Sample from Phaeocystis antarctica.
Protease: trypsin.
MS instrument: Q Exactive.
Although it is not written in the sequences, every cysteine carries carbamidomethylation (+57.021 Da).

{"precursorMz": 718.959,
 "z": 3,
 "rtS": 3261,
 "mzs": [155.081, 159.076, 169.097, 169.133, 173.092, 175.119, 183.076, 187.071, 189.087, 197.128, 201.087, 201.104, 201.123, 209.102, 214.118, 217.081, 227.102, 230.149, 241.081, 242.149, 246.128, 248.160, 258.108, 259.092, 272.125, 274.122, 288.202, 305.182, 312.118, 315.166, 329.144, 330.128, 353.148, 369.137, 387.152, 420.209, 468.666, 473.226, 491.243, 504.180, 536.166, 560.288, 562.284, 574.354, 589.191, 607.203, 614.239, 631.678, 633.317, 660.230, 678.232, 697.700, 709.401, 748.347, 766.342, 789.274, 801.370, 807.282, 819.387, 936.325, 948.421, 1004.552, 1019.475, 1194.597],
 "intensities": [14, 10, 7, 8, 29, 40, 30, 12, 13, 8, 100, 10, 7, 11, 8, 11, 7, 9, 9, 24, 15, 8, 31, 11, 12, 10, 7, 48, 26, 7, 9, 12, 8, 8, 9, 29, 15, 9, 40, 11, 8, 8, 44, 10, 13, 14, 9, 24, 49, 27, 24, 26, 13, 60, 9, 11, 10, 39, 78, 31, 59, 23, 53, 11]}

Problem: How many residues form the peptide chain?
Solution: It contains 22 residues.

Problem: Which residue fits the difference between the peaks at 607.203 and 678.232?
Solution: A difference of 71.029 is observed; it matches alanine (A), residue mass 71.037.

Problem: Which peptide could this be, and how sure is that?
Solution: M[Oxidation]GTDDAAEEAEAEADAAADGTK, probability 99%

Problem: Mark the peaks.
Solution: 248.160 (y2+), 305.182 (y3+), 420.209 (y4+), 491.243 (y5+), 246.128 (y5++), 562.284 (y6+), 633.317 (y7+), 748.347 (y8+), 819.387 (y9+), 948.421 (y10+), 1019.475 (y11+), 536.166 (b5+), 607.203 (b6+), 678.232 (b7+), 807.282 (b8+), 936.325 (b9+), 230.149 (y2-H2O+), 801.370 (y9-H2O+), 589.191 (b6-H2O+), 614.239 (b7-CH4SO+), 660.230 (b7-H2O+), 789.274 (b8-H2O+), 159.076 (internal GT), 173.092 (internal AE-CO), 183.076 (internal AE-H2O), 187.071 (internal DA), 189.087 (internal TD-CO), 201.087 (internal AE), 214.118 (internal AAA), 217.081 (internal TD), 241.081 (internal EE-H2O), 258.108 (internal DAA), 259.092 (internal EE), 272.125 (internal AAE), 312.118 (internal AEE-H2O), 329.144 (internal ADAA), 330.128 (internal AEE), 387.152 (internal DAAE)

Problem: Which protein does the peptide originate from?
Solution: Uncharacterized protein (PANT1444_LOCUS8815, A0A7S0EL18), residues 434 to 455.

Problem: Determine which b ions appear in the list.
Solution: b5, b6, b7, b8 and b9.

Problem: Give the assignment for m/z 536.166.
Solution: The peak at m/z 536.166 belongs to b5+, i.e. the first 5 residues (MGTDD), charge 1+.